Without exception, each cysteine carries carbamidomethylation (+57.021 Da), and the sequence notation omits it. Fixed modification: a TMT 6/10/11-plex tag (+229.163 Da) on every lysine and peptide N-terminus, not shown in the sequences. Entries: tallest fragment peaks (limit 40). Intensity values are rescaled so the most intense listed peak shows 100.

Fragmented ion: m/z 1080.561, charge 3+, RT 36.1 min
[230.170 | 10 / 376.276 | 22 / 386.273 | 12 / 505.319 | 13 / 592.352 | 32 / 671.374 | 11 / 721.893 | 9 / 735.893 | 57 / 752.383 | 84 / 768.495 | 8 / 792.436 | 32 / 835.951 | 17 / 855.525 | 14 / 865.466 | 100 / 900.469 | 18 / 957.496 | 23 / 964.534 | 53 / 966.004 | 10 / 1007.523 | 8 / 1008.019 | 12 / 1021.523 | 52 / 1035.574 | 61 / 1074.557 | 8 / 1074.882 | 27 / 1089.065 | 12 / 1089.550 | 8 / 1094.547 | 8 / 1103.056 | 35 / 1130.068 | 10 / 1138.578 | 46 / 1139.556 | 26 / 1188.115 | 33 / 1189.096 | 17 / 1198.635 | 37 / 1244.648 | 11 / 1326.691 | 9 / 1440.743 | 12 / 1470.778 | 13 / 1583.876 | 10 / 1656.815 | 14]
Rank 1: RPVSVSPSSSQEISENQYAVICSEK 99%
Modified residues: only the fixed ones; Formula: C132[13C]8H229N35[15N]2O48S; Theoretical neutral mass: 3238.6546 Da; Share of listed intensity explained: 90%; Cleavages seen: 17 of 24; From protein: Syntaxin-binding protein 5 (Stxbp5, Q9WU70); Position in protein: 898-922; Species: Rattus norvegicus; Observed mass: 3238.661 Da
Peak labels:
y1: 376.276
y2: 505.319
y3: 592.352
y4: 752.383
y5: 865.466
y6: 964.534
y7: 1035.574
y8: 1198.635
y9: 1326.691
y10: 1440.743
y12: 1656.815
b1: 386.273
b5: 768.495
b6: 855.525
b11++: 671.374
b12: 1470.778
b12++: 735.893
b13: 1583.876
b13++: 792.436
b14++: 835.951
b15++: 900.469
b16++: 957.496
b17++: 1021.523
b18++: 1103.056
b19++: 1138.578
b20++: 1188.115
b21++: 1244.648
b18-NH3++: 1094.547
b19-NH3++: 1130.068
prec-H2O+++: 1074.557
prec-NH3+++: 1074.882
tag ion: 230.170

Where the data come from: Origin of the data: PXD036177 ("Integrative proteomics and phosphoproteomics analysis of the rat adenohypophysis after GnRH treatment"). Organism of origin: Rattus norvegicus. Recorded for this sample: material: adenohypophysis; multiplexed conditions: negative control and GnRH (gonadorelin) treated. The proteins were cleaved with trypsin. The spectra come from Q Exactive HF, and fragmentation was by HCD.